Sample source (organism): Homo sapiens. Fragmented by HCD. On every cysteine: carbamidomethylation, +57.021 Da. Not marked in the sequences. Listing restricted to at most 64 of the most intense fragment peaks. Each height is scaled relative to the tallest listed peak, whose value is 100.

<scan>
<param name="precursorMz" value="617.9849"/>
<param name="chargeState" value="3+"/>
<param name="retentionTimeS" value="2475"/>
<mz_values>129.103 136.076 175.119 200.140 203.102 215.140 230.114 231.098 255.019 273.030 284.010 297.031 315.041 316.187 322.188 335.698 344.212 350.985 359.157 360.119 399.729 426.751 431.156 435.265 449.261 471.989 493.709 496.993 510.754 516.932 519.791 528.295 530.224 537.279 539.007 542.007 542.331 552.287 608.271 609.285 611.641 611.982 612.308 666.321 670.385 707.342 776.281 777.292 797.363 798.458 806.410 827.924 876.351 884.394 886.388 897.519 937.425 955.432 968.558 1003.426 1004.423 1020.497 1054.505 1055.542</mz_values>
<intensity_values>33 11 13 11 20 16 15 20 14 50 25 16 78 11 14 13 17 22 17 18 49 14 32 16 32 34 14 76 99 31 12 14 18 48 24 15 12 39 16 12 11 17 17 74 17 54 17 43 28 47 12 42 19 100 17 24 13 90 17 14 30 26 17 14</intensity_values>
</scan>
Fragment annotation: 175.119: y_1, 322.188: y_2, 537.279: y_4, 666.321: y_5, 797.363: y_6, 884.394: y_7, 955.432: y_8, 1054.505: y_9, 200.140: b_2, 542.331: b_5, 670.385: b_6, 335.698: b_6^2, 798.458: b_7, 399.729: b_7^2, 897.519: b_8, 449.261: b_8^2, 968.558: b_9, 528.295: b_10^2, 937.425: y_8-18, 611.982: parent-18^3, 612.308: parent-17^3
Best match: KALTQQQVASMQ(deam)SQFR
Confidence: very strong
Calculated mass: 1850.9309 Da
Precursor mass error: +1.1 ppm
Intensity explained: 37%
Cleavages seen: 11 of 15
Source protein: Ferredoxin-fold anticodon-binding domain-containing protein 1 (FDXACB1, Q9BRP7)
Protein positions: 597-612
Order not fixed by the main ion series: K1-A2, L3-Q5, S13-Q14